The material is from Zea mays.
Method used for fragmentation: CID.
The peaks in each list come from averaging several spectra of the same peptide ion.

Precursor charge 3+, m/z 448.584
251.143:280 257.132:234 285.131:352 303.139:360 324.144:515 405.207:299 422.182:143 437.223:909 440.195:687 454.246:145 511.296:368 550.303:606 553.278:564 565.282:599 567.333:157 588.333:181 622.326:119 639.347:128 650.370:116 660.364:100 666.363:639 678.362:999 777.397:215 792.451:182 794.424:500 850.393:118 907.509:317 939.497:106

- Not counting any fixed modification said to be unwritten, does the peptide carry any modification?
  No, none.

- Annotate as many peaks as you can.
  [(251.143, "b_2"), (285.131, "y_2-H2O"), (303.139, "y_2"), (324.144, "internal HW"), (422.182, "y_3-H2O"), (437.223, "b_3"), (440.195, "y_3"), (454.246, "y_7++"), (511.296, "internal LLHF"), (550.303, "b_4"), (553.278, "y_4"), (565.282, "internal HWLQ"), (650.370, "a_5"), (660.364, "b_5-H2O"), (666.363, "y_5"), (678.362, "b_5"), (777.397, "y_6-NH3"), (794.424, "y_6"), (907.509, "y_7")]

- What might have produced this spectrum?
  LHWLQLLHFH 0.99